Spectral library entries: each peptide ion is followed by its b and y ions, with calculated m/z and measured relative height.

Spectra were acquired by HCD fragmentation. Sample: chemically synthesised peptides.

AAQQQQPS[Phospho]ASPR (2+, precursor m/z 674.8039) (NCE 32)
(143.081,0.340) "b2"
(175.119,0.060) "y1"
(271.140,0.570) "b3"
(272.172,0.720) "y2"
(359.204,0.500) "y3"
(399.199,0.480) "b4"
(430.241,0.270) "y4"
(527.257,0.560) "b5"
(655.316,0.460) "b6"
(694.292,1.000) "y6"
(822.351,0.100) "y7"
(950.409,0.190) "y8"

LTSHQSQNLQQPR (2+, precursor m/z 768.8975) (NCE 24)
(272.172,0.750) "y2"
(400.230,0.360) "y3"
(439.230,0.360) "b4"
(528.289,0.190) "y4"
(567.289,0.540) "b5"
(618.316,0.610) "y10(2+)"
(661.832,0.980) "y11(2+)"
(712.355,0.290) "y12(2+)"
(755.416,0.290) "y6"
(883.474,0.190) "y7"
(970.506,1.000) "y8"
(1009.506,0.380) "b9"
(1098.565,0.830) "y9"
(1137.565,0.300) "b10"
(1265.623,0.610) "b11"

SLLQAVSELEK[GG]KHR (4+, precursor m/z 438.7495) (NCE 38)
(175.119,0.920) "y1"
(201.123,0.690) "b2"
(312.178,0.970) "y2"
(314.207,0.190) "b3"
(341.709,0.150) "y4(2+)"
(406.230,0.120) "y5(2+)"
(440.273,0.710) "y3"
(442.266,0.230) "b4"
(462.772,0.500) "y6(2+)"
(513.303,0.210) "b5"
(527.294,0.100) "y7(2+)"
(570.810,1.000) "y8(2+)"
(620.344,0.130) "y9(2+)"
(655.862,0.160) "y10(2+)"
(682.411,0.600) "y4"
(811.453,0.730) "y5"
(924.537,0.470) "y6"
(1140.612,0.230) "y8"

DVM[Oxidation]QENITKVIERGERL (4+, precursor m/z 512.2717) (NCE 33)
(132.102,0.655) "y1"
(215.103,0.483) "b2"
(288.203,0.069) "y2"
(315.688,0.069) "y5(2+)"
(362.138,0.103) "b3"
(380.209,0.069) "y6(2+)"
(400.907,0.069) "y10(3+)"
(436.751,0.190) "y7(2+)"
(438.602,0.034) "y11(3+)"
(474.267,0.103) "y4"
(476.616,0.172) "y12(3+)"
(486.285,0.448) "y8(2+)"
(519.630,0.207) "y13(3+)"
(550.333,0.466) "y9(2+)"
(562.316,0.207) "y14(3+)"
(600.857,0.914) "y10(2+)"
(611.328,1.000) "y15(3+)"
(657.399,0.224) "y11(2+)"
(714.420,0.517) "y12(2+)"
(778.941,0.552) "y13(2+)"
(842.971,0.138) "y14(2+)"

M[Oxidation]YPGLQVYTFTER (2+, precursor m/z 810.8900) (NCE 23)
(175.119,0.032) "y1"
(311.106,0.238) "b2"
(405.209,0.032) "y3"
(465.180,0.016) "b4"
(552.278,0.048) "y4"
(578.264,0.079) "b5"
(653.325,0.048) "y5"
(655.841,1.000) "y11(2+)"
(706.323,0.032) "b6"
(805.391,0.048) "b7"
(816.389,0.111) "y6"
(915.457,0.063) "y7"
(1043.516,0.095) "y8"
(1213.621,0.032) "y10"
(1310.674,0.397) "y11"

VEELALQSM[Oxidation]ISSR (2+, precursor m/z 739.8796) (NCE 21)
(175.119,0.111) "y1"
(229.118,0.278) "b2"
(262.151,0.278) "y2"
(349.183,0.389) "y3"
(358.161,0.444) "b3"
(462.267,0.222) "y4"
(471.245,0.333) "b4"
(542.282,0.611) "b5"
(561.303,0.111) "y10(2+)"
(609.302,0.167) "y5"
(625.824,0.389) "y11(2+)"
(655.366,0.444) "b6"
(690.345,0.111) "y12(2+)"
(696.334,0.833) "y6"
(783.425,0.278) "b7"
(824.393,1.000) "y7"
(870.457,0.111) "b8"
(937.477,0.944) "y8"
(1008.514,0.778) "y9"
(1017.492,0.111) "b9"
(1121.598,0.222) "y10"
(1130.576,0.167) "b10"
(1217.608,0.167) "b11"
(1250.641,0.111) "y11"

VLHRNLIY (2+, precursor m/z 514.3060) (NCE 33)
(182.081,0.240) "y1"
(213.160,0.110) "b2"
(295.165,0.080) "y2"
(310.685,0.400) "b5(2+)"
(350.219,0.070) "b3"
(367.227,1.000) "b6(2+)"
(408.230,0.250) "y6(2+)"
(423.769,0.110) "b7(2+)"
(464.772,0.100) "y7(2+)"
(506.320,0.040) "b4"
(522.292,0.050) "y4"
(620.363,0.280) "b5"
(678.393,0.180) "y5"
(733.447,0.710) "b6"
(815.452,0.650) "y6"
(846.531,0.150) "b7"
(928.536,0.110) "y7"